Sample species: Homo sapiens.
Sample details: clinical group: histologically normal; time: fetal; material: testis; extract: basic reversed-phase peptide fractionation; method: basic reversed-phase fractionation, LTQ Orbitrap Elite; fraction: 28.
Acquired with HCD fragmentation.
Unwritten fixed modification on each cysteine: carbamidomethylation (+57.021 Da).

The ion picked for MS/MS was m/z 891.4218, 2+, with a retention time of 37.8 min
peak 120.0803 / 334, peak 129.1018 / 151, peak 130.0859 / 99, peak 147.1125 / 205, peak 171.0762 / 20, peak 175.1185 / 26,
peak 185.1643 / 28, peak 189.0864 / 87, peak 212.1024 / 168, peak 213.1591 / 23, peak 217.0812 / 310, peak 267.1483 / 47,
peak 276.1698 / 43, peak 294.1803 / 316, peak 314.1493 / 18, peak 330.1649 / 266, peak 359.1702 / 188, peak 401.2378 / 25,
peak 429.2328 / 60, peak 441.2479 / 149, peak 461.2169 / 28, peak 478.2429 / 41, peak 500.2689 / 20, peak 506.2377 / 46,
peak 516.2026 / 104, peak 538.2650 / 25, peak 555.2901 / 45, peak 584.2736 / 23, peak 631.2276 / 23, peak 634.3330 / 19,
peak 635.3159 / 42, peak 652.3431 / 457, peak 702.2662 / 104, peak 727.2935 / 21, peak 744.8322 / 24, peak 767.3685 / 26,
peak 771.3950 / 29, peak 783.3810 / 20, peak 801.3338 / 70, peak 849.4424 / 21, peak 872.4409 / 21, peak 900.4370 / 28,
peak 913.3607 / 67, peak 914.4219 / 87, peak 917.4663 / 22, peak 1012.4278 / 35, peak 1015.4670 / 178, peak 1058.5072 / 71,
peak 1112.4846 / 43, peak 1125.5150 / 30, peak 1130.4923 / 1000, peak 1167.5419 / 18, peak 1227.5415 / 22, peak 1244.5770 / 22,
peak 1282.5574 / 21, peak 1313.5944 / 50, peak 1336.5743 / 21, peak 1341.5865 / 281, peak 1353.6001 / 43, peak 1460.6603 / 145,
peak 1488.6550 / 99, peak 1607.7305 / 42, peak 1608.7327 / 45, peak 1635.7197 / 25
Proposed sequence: SELVADREDDPNFFK
Estimated probability: 99%
Runners-up: -
Mods: none | Calculated monoisotopic mass: 1780.8268 Da | Taxon: Homo sapiens | Neutral mass: 1780.829 Da | Order taken from the database: S1-E2
Annotated peaks: 120.0803 -> imm. F, 129.1018 -> y1-H2O, 130.0859 -> y1-NH3, 147.1125 -> y1, 185.1643 -> int(LV-CO), 189.0864 -> a2, 212.1024 -> int(PN), 213.1591 -> int(LV), 217.0812 -> b2, 276.1698 -> y2-H2O, 294.1803 -> y2, 330.1649 -> b3, 359.1702 -> int(PNF), 401.2378 -> a4, 429.2328 -> b4, 441.2479 -> y3, 500.2689 -> b5, 506.2377 -> int(PNFF), 516.2026 -> int(DRED), 538.2650 -> y4-NH3, 555.2901 -> y4, 584.2736 -> y9 2+, 635.3159 -> y5-NH3, 652.3431 -> y5, 744.8322 -> b13 2+, 767.3685 -> y6, 771.3950 -> b7, 783.3810 -> y13 2+, 872.4409 -> a8, 900.4370 -> b8, 1015.4670 -> b9, 1112.4846 -> b10-H2O, 1130.4923 -> b10, 1167.5419 -> y9, 1227.5415 -> b11, 1282.5574 -> y10, 1313.5944 -> a12, 1336.5743 -> y11-NH3, 1341.5865 -> b12, 1353.6001 -> y11, 1460.6603 -> a13, 1488.6550 -> b13, 1607.7305 -> a14, 1608.7327 -> a14 iso1, 1635.7197 -> b14